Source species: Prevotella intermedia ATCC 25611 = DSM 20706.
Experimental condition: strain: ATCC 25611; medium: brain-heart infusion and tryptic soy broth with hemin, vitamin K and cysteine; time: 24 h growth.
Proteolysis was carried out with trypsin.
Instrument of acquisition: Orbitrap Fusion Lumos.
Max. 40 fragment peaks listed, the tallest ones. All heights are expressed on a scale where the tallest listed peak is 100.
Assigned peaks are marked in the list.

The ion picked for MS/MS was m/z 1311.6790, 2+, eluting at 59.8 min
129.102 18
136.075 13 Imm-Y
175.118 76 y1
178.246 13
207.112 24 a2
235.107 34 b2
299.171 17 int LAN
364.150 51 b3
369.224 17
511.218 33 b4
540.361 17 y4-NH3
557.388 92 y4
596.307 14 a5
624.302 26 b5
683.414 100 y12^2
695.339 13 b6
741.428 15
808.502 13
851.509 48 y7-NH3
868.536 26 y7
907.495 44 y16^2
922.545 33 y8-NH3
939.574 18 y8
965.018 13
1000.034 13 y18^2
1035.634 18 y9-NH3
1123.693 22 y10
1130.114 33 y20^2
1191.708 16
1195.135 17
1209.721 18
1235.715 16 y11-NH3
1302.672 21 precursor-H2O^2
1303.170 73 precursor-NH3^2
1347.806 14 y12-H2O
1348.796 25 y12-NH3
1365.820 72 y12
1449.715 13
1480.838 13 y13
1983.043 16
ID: AYEFLANGFEDIEALAPVDILRR
Probability: 0.99
Modified residues: none
Theoretical neutral mass: 2621.3490 Da
Cleavages seen: 13 of 22
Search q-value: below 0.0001
Observed mass: 2621.343 Da